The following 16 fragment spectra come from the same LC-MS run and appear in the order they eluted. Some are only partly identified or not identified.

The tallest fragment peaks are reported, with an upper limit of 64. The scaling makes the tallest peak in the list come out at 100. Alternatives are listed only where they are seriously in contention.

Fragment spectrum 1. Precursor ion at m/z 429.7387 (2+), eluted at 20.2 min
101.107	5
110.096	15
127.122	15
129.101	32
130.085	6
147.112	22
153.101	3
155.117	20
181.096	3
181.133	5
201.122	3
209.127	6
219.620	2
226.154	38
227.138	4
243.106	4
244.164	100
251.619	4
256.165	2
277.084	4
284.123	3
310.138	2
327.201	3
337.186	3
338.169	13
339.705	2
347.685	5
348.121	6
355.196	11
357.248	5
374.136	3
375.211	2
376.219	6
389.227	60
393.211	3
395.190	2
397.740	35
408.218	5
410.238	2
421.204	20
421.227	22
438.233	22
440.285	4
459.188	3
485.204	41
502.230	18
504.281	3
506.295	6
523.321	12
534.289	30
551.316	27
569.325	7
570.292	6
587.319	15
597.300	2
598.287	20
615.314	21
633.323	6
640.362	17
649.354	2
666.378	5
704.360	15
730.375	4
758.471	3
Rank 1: [+26.0157]-KAEM[+15.9949]LPK
How sure: high
Mass error: -6.1 ppm
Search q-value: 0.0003
Assigned peaks: 101.107 = Imm-K, 127.122 = a1, 129.101 = y1-H2O, 130.085 = y1-NH3, 147.112 = y1, 155.117 = b1, 209.127 = b2-NH3, 226.154 = b2, 227.138 = y2-NH3, 243.106 = b4-NH3(2+), 244.164 = y2, 251.619 = b4(2+), 277.084 = EM[+15.9949] internal, 327.201 = a3, 337.186 = b3-H2O, 338.169 = b3-NH3, 347.685 = b6-H2O(2+), 348.121 = AEM[+15.9949] internal, 355.196 = b3, 357.248 = y3, 397.740 = prec-CH4SO(2+), 421.227 = prec-NH3(2+), 438.233 = b4-CH4SO, 440.285 = y4-CH4SO, 485.204 = b4-NH3, 502.230 = b4, 504.281 = y4, 551.316 = b5-CH4SO, 569.325 = y5-CH4SO, 587.319 = a5, 597.300 = b5-H2O, 598.287 = b5-NH3, 615.314 = b5, 633.323 = y5, 640.362 = y6-CH4SO, 704.360 = y6

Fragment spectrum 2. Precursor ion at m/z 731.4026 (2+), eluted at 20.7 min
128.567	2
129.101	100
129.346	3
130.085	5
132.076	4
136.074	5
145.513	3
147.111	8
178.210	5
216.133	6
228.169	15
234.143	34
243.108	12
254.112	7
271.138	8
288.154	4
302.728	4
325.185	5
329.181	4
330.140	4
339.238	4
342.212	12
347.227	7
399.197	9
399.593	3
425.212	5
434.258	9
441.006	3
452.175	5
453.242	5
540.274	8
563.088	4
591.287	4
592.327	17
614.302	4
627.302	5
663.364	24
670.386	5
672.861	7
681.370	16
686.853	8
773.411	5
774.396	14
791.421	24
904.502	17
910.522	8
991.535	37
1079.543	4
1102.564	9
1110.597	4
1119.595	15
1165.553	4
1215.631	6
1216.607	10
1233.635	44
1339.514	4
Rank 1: VKNQSIQAGTSISK selected as M+1
How sure: very high
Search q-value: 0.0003
Assigned peaks: 129.101 = y1-H2O, 130.085 = y1-NH3, 147.111 = y1, 216.133 = y2-H2O, 228.169 = b2, 234.143 = y2, 243.108 = NQ internal, 288.154 = SIS internal, 325.185 = b3-NH3, 329.181 = QSI internal, 330.140 = NQS internal, 342.212 = b3, 347.227 = y3, 434.258 = y4, 453.242 = b4-NH3, 540.274 = b5-NH3, 592.327 = y6, 663.364 = y7, 670.386 = b6, 672.861 = y13-NH3(2+), 681.370 = y13(2+), 773.411 = y8-H2O, 774.396 = y8-NH3, 791.421 = y8, 904.502 = y9, 991.535 = y10, 1102.564 = y11-NH3, 1119.595 = y11, 1215.631 = y12-H2O, 1216.607 = y12-NH3, 1233.635 = y12

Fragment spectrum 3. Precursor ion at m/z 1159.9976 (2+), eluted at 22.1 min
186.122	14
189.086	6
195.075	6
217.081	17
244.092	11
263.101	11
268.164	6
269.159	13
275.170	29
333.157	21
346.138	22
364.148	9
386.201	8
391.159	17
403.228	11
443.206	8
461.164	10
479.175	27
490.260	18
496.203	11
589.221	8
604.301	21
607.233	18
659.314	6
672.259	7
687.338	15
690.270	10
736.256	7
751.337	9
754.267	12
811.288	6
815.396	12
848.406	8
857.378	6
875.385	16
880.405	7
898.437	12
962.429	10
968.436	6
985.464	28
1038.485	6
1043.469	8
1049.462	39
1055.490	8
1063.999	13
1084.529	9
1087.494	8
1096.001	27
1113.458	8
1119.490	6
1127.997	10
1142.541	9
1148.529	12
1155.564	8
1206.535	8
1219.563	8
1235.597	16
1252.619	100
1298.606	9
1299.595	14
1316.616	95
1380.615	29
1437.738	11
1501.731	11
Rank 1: DTFDQM[+15.9949]GKPAVSM[+31.9898]QMNSQGAK
How sure: low
Other possibilities: DTFDQM[+15.9949]GKPAVSMQM[+31.9898]NSQGAK - very low
Assigned peaks for the leading candidate: 189.086 = a2, 217.081 = b2, 268.164 = PAV internal, 275.170 = y3, 333.157 = M[+15.9949]GK internal, 346.138 = b3-H2O, 364.148 = b3, 386.201 = y4-NH3, 391.159 = FDQ internal, 403.228 = y4, 461.164 = b4-H2O, 479.175 = b4, 490.260 = y5, 589.221 = b5-H2O, 604.301 = y6, 607.233 = b5, 690.270 = b6-CH4SO, 736.256 = b6-H2O, 754.267 = b6, 811.288 = b7, 875.385 = b8-CH4SO, 1043.469 = b10-CH4SO, 1113.458 = y10, 1127.997 = prec-CH4SO(2+), 1142.541 = b11-CH4SO, 1206.535 = b11, 1380.615 = y13

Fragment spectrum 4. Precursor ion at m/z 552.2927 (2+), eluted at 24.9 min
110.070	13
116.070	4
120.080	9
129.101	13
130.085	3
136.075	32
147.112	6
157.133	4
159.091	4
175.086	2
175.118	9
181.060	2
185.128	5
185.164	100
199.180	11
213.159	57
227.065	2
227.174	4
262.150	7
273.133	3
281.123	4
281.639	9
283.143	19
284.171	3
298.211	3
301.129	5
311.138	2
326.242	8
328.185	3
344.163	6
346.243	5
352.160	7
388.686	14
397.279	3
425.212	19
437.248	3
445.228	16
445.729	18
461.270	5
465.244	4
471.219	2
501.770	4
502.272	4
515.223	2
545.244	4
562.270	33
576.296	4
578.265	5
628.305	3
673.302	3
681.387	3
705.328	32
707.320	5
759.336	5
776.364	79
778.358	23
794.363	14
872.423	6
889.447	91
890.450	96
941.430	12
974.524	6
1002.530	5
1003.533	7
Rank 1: unknown

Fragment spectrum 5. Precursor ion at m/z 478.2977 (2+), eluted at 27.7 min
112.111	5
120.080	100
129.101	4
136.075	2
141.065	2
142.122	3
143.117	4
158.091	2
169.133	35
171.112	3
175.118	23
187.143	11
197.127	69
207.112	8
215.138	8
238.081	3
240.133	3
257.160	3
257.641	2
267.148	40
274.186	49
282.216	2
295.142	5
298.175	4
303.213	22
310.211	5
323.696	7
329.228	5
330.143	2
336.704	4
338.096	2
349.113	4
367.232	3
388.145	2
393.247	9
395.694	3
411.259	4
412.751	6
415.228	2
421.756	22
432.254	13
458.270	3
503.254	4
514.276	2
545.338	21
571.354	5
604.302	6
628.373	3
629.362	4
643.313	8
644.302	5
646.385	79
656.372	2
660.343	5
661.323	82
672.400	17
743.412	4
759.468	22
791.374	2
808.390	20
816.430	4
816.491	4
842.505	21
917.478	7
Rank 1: [+26.0157]-LGITIEKR
How sure: low
Assigned peaks: 112.111 = a1, 158.091 = y1-NH3, 169.133 = a2, 175.118 = y1, 197.127 = b2, 282.216 = a3, 303.213 = y2, 310.211 = b3, 323.696 = y5(2+), 393.247 = b4-H2O, 411.259 = b4, 415.228 = y3-NH3, 432.254 = y3, 545.338 = y4, 628.373 = y5-H2O, 629.362 = y5-NH3, 646.385 = y5, 759.468 = y6, 816.491 = y7

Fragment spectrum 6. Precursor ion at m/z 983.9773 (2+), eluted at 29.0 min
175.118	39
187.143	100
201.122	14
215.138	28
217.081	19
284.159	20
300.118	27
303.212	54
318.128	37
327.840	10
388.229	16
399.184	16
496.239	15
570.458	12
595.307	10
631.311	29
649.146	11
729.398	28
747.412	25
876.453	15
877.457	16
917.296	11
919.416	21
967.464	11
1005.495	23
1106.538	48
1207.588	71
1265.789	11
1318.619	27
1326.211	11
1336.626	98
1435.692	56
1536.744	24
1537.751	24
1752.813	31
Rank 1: TISETVETTEEW[+15.9949]IEKR
How sure: moderate
Assigned peaks: 175.118 = y1, 187.143 = a2, 201.122 = IS internal, 215.138 = b2, 217.081 = SE internal, 284.159 = b3-H2O, 300.118 = SET-H2O internal, 303.212 = y2, 318.128 = SET internal, 729.398 = y5-H2O, 747.412 = y5, 876.453 = y6, 877.457 = y6 isotope, 1005.495 = y7, 1106.538 = y8, 1207.588 = y9, 1318.619 = y10-H2O, 1336.626 = y10, 1435.692 = y11, 1536.744 = y12, 1537.751 = y12 isotope, 1752.813 = y14

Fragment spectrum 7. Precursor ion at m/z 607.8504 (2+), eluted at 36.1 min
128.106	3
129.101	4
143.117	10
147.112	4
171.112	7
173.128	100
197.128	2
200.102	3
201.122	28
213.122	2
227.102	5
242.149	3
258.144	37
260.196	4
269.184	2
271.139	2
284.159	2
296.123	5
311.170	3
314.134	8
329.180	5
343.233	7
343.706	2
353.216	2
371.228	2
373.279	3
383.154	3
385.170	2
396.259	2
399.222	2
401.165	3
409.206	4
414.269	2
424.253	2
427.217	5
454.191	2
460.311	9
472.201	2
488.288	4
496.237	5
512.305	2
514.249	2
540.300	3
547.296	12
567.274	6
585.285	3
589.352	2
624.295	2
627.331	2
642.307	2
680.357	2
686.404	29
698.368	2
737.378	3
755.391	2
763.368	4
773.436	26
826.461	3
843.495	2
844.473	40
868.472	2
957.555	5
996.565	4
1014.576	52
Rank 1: SIGLASPESILK
How sure: very high
Mass error: -4.6 ppm
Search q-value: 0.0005
Peptide ends: one end was not made by the enzyme
Assigned peaks: 129.101 = y1-H2O, 143.117 = IG-CO internal, 147.112 = y1, 171.112 = IG internal, 173.128 = a2, 201.122 = b2, 227.102 = PE internal, 242.149 = GLA internal, 258.144 = b3, 260.196 = y2, 296.123 = SPE-H2O internal, 314.134 = SPE internal, 329.180 = GLAS internal, 343.233 = a4, 343.706 = y6(2+), 353.216 = b4-H2O, 371.228 = b4, 373.279 = y3, 385.170 = ASPE internal, 401.165 = SPES internal, 424.253 = b5-H2O, 427.217 = PESI internal, 460.311 = y4, 540.300 = PESIL internal, 589.352 = y5, 686.404 = y6, 737.378 = b8-H2O, 755.391 = b8, 773.436 = y7, 826.461 = y8-H2O, 844.473 = y8, 957.555 = y9, 996.565 = y10-H2O, 1014.576 = y10

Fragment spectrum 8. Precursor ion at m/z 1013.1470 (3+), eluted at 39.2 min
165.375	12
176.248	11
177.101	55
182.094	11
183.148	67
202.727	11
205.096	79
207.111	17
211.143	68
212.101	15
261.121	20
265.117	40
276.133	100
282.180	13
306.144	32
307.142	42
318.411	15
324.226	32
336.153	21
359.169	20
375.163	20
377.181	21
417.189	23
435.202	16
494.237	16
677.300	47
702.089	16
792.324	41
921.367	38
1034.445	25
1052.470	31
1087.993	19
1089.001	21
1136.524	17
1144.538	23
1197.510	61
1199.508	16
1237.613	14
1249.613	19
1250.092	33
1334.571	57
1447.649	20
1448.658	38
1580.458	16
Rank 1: GFAYTPIIASGNNANVLHYIEN[+0.9840]NQQC[+57.0215]K
How sure: high
Mass error: -6.8 ppm
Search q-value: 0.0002
Assigned peaks: 177.101 = a2, 183.148 = PI-CO internal, 205.096 = b2, 211.143 = PI internal, 265.117 = YT internal, 276.133 = b3, 307.142 = y2, 324.226 = PII internal, 336.153 = AYT internal, 417.189 = y3-H2O, 435.202 = y3, 677.300 = y5, 792.324 = y6, 921.367 = y7, 1034.445 = y8, 1052.470 = y18(2+), 1087.993 = y19(2+), 1144.538 = y20(2+), 1197.510 = y9, 1249.613 = y22(2+), 1334.571 = y10, 1447.649 = y11

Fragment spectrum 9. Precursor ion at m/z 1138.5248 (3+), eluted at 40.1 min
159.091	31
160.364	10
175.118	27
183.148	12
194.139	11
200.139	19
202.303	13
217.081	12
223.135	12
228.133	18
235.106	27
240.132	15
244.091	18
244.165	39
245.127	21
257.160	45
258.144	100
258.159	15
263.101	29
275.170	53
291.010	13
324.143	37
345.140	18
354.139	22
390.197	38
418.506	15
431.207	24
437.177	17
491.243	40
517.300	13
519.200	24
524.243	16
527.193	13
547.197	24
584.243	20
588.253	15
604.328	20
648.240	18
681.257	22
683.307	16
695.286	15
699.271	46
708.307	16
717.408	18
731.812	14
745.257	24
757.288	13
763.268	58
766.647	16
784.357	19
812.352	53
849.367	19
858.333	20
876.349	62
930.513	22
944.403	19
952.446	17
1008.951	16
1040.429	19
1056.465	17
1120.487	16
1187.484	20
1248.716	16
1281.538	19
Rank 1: DFM[+15.9949]HTDIPFWHNFDNEKYEVNLLTDQK selected as M+1
How sure: moderate
Other possibilities: DFMH[+15.9949]TDIPFWHNFDNEKYEVNLLTDQK selected as M+1 - very low
Assigned peaks for the leading candidate: 159.091 = Imm-W, 235.106 = a2, 257.160 = y2-H2O, 258.144 = y2-NH3, 263.101 = b2, 275.170 = y2, 345.140 = TDQ internal, 354.139 = HTD internal, 390.197 = y3, 431.207 = PFW internal, 491.243 = y4, 519.200 = a4, 547.197 = b4, 584.243 = b5-CH4SO, 604.328 = y5, 648.240 = b5, 699.271 = b6-CH4SO, 717.408 = y6, 745.257 = b6-H2O, 763.268 = b6, 812.352 = b7-CH4SO, 858.333 = b7-H2O, 876.349 = b7, 930.513 = y8

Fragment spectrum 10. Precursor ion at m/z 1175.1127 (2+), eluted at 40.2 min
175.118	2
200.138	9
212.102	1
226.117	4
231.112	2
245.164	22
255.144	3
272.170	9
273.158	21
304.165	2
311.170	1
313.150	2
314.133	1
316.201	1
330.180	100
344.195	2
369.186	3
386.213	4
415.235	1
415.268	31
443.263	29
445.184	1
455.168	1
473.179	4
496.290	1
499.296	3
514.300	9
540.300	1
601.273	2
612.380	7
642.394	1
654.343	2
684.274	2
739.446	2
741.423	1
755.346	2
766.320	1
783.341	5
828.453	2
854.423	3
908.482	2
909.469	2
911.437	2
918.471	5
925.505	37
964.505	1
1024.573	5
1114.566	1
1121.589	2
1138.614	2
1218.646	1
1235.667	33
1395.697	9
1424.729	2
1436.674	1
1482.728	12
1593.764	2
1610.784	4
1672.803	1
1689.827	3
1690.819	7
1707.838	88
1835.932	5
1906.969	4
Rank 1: [+26.0157]-VFGIAKPQSC[+57.0215]PNVPSEILNPR
How sure: high
Mass error: -8.6 ppm
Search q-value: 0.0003
Assigned peaks: 175.118 = y1, 200.138 = AK internal, 212.102 = PN internal, 226.117 = PQ internal, 245.164 = a2, 255.144 = y2-NH3, 272.170 = y2, 273.158 = b2, 311.170 = PNV internal, 313.150 = PQS internal, 314.133 = PSE internal, 330.180 = b3, 369.186 = y3-NH3, 386.213 = y3, 415.268 = a4, 443.263 = b4, 473.179 = PQSC[+57.0215] internal, 496.290 = b5-H2O, 499.296 = y4, 514.300 = b5, 540.300 = PSEIL internal, 612.380 = y5, 642.394 = b6, 654.343 = PSEILN internal, 684.274 = PQSC[+57.0215]PN internal, 739.446 = b7, 741.423 = y6, 828.453 = y7, 854.423 = y15(2+), 908.482 = y8-NH3, 909.469 = y16-H2O(2+), 918.471 = y16(2+), 925.505 = y8, 1024.573 = y9, 1114.566 = b10, 1121.589 = y10-NH3, 1138.614 = y10, 1218.646 = y11-NH3, 1235.667 = y11, 1395.697 = y12, 1424.729 = b13, 1482.728 = y13, 1593.764 = y14-NH3, 1610.784 = y14, 1689.827 = y15-H2O, 1690.819 = y15-NH3, 1707.838 = y15, 1835.932 = y16, 1906.969 = y17

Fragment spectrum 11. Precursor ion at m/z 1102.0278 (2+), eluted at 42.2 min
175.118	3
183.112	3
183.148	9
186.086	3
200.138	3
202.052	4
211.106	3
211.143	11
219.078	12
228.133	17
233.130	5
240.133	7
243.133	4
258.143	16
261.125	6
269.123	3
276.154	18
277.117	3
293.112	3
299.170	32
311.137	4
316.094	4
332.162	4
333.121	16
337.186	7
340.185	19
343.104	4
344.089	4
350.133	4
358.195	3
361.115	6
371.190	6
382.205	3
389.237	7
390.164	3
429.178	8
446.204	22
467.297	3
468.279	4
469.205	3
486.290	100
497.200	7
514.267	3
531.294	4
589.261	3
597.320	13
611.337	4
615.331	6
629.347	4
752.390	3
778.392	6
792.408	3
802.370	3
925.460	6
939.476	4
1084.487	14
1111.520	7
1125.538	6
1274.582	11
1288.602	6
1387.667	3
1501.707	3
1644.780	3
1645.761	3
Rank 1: INAM[+15.9949]IE[+14.0157]NIYGEFYEPLEK
How sure: moderate
Other possibilities: INAM[+15.9949]IENIYGE[+14.0157]FYEPLEK - very low
Assigned peaks for the leading candidate: 183.148 = PL-CO internal, 186.086 = NA internal, 200.138 = a2, 211.106 = b2-NH3, 211.143 = PL internal, 219.078 = AM[+15.9949] internal, 228.133 = b2, 233.130 = M[+15.9949]I-CO internal, 243.133 = LE internal, 258.143 = y2-H2O, 261.125 = M[+15.9949]I internal, 276.154 = y2, 277.117 = EF internal, 293.112 = YE internal, 299.170 = b3, 311.137 = FY internal, 332.162 = AM[+15.9949]I internal, 333.121 = NAM[+15.9949] internal, 340.185 = EPL internal, 350.133 = YGE internal, 371.190 = IE[+14.0157]N internal, 382.205 = b4-CH4SO, 389.237 = y3, 390.164 = YEP internal, 429.178 = b4-NH3, 446.204 = b4, 468.279 = y4-H2O, 486.290 = y4, 497.200 = YGEF internal, 597.320 = y5-H2O, 615.331 = y5, 752.390 = b7-CH4SO, 778.392 = y6, 925.460 = y7, 1111.520 = y9, 1274.582 = y10, 1387.667 = y11, 1501.707 = y12, 1644.780 = y13

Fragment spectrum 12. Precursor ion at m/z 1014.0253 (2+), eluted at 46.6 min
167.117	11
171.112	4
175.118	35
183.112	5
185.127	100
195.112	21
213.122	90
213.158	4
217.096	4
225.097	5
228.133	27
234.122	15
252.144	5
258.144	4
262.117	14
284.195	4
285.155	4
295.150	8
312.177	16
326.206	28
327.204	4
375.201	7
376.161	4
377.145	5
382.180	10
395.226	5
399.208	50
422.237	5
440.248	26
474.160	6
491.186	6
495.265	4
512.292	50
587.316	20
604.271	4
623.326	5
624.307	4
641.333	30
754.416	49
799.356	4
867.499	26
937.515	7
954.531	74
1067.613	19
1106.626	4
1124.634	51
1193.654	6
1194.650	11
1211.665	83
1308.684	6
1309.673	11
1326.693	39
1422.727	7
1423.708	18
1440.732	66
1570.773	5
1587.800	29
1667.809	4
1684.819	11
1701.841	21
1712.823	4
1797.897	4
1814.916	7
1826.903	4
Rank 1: [+42.0106]-AVLNFNDSGLSILEISHR
How sure: high
Mass error: -6.1 ppm
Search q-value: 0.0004
Assigned peaks: 171.112 = GL internal, 175.118 = y1, 185.127 = a2, 195.112 = b2-H2O, 213.122 = b2, 213.158 = VL internal, 225.097 = SH internal, 228.133 = LN internal, 234.122 = NF-CO internal, 258.144 = SGL internal, 262.117 = NF internal, 295.150 = y2-NH3, 312.177 = y2, 326.206 = b3, 375.201 = LNF internal, 376.161 = NFN internal, 377.145 = FND internal, 382.180 = y3-NH3, 399.208 = y3, 422.237 = b4-H2O, 440.248 = b4, 491.186 = NFND internal, 495.265 = y4-NH3, 512.292 = y4, 587.316 = b5, 623.326 = y5-H2O, 624.307 = y5-NH3, 641.333 = y5, 754.416 = y6, 799.356 = b7-NH3, 867.499 = y7, 954.531 = y8, 1067.613 = y9, 1106.626 = y10-H2O, 1124.634 = y10, 1193.654 = y11-H2O, 1194.650 = y11-NH3, 1211.665 = y11, 1308.684 = y12-H2O, 1309.673 = y12-NH3, 1326.693 = y12, 1422.727 = y13-H2O, 1423.708 = y13-NH3, 1440.732 = y13, 1570.773 = y14-NH3, 1587.800 = y14, 1684.819 = y15-NH3, 1701.841 = y15, 1797.897 = y16-NH3, 1814.916 = y16

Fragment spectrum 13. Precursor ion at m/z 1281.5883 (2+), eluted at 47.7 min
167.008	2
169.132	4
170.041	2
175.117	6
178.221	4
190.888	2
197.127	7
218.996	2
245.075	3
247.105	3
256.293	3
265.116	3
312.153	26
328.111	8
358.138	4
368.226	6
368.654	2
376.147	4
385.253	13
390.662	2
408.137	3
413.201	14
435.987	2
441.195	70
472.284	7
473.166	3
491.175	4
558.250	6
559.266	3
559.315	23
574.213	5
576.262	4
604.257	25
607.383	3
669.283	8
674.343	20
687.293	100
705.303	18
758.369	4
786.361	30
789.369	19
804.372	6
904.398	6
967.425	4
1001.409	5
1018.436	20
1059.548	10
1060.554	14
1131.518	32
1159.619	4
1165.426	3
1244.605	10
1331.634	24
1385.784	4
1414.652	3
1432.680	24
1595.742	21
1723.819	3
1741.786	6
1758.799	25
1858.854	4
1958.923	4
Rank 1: [+26.0157]-IGDEYTVYYTSILNDDDSSPLR
How sure: high
Mass error: -7.4 ppm
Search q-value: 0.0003
Assigned peaks: 169.132 = a2, 175.117 = y1, 197.127 = b2, 245.075 = DE internal, 247.105 = YT-H2O internal, 265.116 = YT internal, 312.153 = b3, 368.226 = y3-NH3, 385.253 = y3, 408.137 = DEY internal, 413.201 = a4, 441.195 = b4, 472.284 = y4, 559.315 = y5, 576.262 = a5, 604.257 = b5, 674.343 = y6, 687.293 = b6-H2O, 705.303 = b6, 786.361 = b7-H2O, 789.369 = y7, 804.372 = b7, 904.398 = y8, 967.425 = b8, 1001.409 = y9-NH3, 1018.436 = y9, 1131.518 = y10, 1244.605 = y11, 1331.634 = y12, 1432.680 = y13, 1595.742 = y14, 1741.786 = y15-NH3, 1758.799 = y15, 1958.923 = y17

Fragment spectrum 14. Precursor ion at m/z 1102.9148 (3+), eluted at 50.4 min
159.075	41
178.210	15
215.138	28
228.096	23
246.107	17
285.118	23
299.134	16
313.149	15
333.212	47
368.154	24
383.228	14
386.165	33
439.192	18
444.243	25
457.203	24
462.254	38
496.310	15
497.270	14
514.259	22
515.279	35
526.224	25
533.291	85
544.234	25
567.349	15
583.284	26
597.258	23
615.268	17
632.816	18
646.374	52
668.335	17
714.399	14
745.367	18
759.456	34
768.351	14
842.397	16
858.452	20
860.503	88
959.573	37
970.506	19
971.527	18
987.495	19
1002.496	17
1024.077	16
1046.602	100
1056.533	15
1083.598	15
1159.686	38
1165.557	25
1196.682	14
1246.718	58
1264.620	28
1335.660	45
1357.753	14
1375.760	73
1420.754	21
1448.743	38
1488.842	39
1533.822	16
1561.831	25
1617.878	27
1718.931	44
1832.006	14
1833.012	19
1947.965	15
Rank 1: SASGTGTANLTIAN[+0.9840]SKLTEIESLSVTLLAESVK
How sure: high
Mass error: -6.9 ppm
Assigned peaks: 159.075 = b2, 215.138 = LT internal, 228.096 = b3-H2O, 246.107 = b3, 285.118 = b4-H2O, 333.212 = y3, 386.165 = b5-H2O, 444.243 = y4-H2O, 462.254 = y4, 515.279 = y5-H2O, 533.291 = y5, 544.234 = b7-H2O, 615.268 = b8-H2O, 646.374 = y6, 759.456 = y7, 842.397 = b10-H2O, 860.503 = y8, 959.573 = y9, 1024.077 = y19(2+), 1046.602 = y10, 1056.533 = b12-H2O, 1159.686 = y11, 1246.718 = y12, 1357.753 = y13-H2O, 1375.760 = y13, 1488.842 = y14, 1617.878 = y15, 1718.931 = y16, 1832.006 = y17, 1833.012 = y17 isotope

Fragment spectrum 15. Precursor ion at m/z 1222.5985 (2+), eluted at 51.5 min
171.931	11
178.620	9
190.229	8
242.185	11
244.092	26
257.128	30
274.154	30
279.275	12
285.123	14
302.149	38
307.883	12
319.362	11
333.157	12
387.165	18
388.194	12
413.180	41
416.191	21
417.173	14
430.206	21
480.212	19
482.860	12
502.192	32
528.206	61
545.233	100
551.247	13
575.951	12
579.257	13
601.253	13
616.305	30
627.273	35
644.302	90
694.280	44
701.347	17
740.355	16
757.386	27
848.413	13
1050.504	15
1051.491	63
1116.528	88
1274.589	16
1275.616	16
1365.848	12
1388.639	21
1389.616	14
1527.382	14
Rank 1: [+26.0157]-QFQDVLLSVNGTPGNFYDYLK
How sure: high
Mass error: -9.6 ppm
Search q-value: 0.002
Assigned peaks: 242.185 = y2-H2O, 244.092 = QD internal, 274.154 = a2, 285.123 = b2-NH3, 302.149 = b2, 413.180 = b3-NH3, 416.191 = PGNF internal, 430.206 = b3, 528.206 = b4-NH3, 545.233 = b4, 579.257 = PGNFY internal, 616.305 = a5, 627.273 = b5-NH3, 644.302 = b5, 694.280 = PGNFYD internal, 701.347 = y5, 740.355 = b6-NH3, 757.386 = b6, 848.413 = y6, 1116.528 = y9, 1274.589 = y11, 1388.639 = y12

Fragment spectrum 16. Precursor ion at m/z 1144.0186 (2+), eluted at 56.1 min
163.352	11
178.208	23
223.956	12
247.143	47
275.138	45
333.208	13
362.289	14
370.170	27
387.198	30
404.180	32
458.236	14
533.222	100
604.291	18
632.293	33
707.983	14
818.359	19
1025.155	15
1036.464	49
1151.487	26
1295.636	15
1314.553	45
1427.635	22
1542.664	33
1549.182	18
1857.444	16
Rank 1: [+26.0157]-TFEEVLDIYDAFGSESAPDR
How sure: high
Mass error: -4.4 ppm
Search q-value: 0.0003
Assigned peaks: 247.143 = a2, 275.138 = b2, 370.170 = y3-NH3, 387.198 = y3, 404.180 = b3, 458.236 = y4, 533.222 = b4, 604.291 = a5, 632.293 = b5, 818.359 = y8, 1036.464 = y10, 1151.487 = y11, 1314.553 = y12, 1427.635 = y13, 1542.664 = y14

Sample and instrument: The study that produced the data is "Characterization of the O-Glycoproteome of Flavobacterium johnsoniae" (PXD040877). The sample was prepared from Flavobacterium johnsoniae UW101. The sample: strain: UW101; material: soluble fraction; extract: SDS-PAGE gel bands, trypsin digest. The peptides result from digestion with trypsin. The experiment used Orbitrap Fusion Lumos as its mass spectrometer.